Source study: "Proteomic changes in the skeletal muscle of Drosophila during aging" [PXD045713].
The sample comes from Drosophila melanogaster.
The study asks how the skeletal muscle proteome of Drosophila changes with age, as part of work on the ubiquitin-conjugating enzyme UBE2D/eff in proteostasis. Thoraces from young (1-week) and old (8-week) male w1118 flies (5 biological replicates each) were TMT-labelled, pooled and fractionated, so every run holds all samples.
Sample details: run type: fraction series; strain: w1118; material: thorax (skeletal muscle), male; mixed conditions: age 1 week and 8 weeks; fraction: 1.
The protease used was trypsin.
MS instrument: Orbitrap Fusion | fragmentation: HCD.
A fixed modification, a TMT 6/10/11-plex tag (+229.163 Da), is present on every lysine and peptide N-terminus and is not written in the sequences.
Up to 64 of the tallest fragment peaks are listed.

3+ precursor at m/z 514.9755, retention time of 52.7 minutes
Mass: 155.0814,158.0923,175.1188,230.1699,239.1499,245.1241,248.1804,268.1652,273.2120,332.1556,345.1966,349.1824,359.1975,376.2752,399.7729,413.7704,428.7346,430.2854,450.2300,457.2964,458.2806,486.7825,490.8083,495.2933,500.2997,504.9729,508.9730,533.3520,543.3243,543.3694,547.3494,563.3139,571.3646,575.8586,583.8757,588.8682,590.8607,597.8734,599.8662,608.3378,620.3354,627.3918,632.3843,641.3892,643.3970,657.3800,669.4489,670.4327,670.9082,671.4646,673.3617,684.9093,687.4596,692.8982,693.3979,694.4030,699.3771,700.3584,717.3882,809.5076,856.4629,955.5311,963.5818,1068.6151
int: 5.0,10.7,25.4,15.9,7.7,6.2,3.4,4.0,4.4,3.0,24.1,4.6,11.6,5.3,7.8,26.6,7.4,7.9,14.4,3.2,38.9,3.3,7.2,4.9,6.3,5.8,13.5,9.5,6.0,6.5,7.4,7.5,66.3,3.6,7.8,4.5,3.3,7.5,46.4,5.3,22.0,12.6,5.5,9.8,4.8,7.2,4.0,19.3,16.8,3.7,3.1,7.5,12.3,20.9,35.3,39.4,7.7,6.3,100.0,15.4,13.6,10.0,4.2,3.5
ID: DLLVRPGLTSSR
Assignment confidence: confident
Lower-ranked matches: -
Mods: only the fixed ones
Elemental formula: C64[13C]4H120N19[15N]O20
Calculated mass: 1541.9092 Da
Precursor error: -3.0 ppm
Share of listed intensity explained: 72%
Bonds covered: 11 of 11
From protein: GPI inositol-deacylase (PGAP1, Q9W495)
Residues: 273-284
Identified fragments: int(PG) 155.0814, y1-NH3 158.0923, y1 175.1188, intact tag 230.1699, y2-NH3 245.1241, int(PGL) 268.1652, y3-NH3 332.1556, b1 345.1966, y3 349.1824, y7^2 359.1975, b5^2 413.7704, y8-NH3^2 428.7346, a2 430.2854, y4 450.2300, b2 458.2806, y9^2 486.7825, b7^2 490.8083, precursor-H2O^3 508.9730, y10^2 543.3243, a3 543.3694, b8^2 547.3494, y5 563.3139, b3 571.3646, b9-H2O^2 588.8682, y11-H2O^2 590.8607, b9^2 597.8734, y11^2 599.8662, y6 620.3354, b10-H2O^2 632.3843, b10^2 641.3892, b4 670.4327, b11^2 684.9093, y7-H2O 699.3771, y7-NH3 700.3584, y7 717.3882, b5-NH3 809.5076, y8-NH3 856.4629, y9-NH3 955.5311, b7-NH3 963.5818, y10-NH3 1068.6151